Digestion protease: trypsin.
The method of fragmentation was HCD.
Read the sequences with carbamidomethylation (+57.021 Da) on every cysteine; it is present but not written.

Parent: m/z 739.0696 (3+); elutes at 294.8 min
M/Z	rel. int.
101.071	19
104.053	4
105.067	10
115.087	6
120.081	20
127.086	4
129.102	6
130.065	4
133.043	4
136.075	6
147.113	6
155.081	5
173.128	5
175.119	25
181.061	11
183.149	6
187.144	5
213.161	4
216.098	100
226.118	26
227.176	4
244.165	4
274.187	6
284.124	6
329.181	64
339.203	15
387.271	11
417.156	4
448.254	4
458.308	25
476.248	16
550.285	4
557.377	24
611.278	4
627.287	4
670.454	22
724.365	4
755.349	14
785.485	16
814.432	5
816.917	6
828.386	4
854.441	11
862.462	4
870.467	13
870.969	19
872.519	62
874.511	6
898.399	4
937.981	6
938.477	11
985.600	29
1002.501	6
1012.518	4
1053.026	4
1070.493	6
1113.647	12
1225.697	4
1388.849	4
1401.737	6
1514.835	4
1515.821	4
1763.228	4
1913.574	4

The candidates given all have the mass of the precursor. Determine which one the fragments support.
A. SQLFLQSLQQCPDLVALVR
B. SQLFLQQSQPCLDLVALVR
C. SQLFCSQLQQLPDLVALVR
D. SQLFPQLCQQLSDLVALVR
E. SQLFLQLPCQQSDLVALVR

D - SQLFPQLCQQLSDLVALVR. Matched fragment ions of the b and y series: 11 for A, 11 for B, 11 for C, 15 for D and 12 for E.

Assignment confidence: confident, 99%
Assigned peaks: 216.098 [b2]; 329.181 [b3]; 872.519 [y8]; 985.600 [y9]; 226.118 [int PQ]; 175.119 [y1]; 458.308 [y4]; 557.377 [y5]; 670.454 [y6]; 120.081 [Imm-F]; 870.969 [y15^2+ isotope]; 101.071 [Imm-Q]; 785.485 [y7]; 476.248 [b4]; 339.203 [int PQL]; 755.349 [int PQLCQQ]; 870.467 [y15^2+]; 387.271 [y3]; 1401.737 [y12]; 274.187 [y2]; 133.043 [Imm-C(cam)]; 627.287 [int PQLCQ]; 448.254 [a4]; 417.156 [int CQQ]; 1514.835 [y13]; 213.161 [int LV]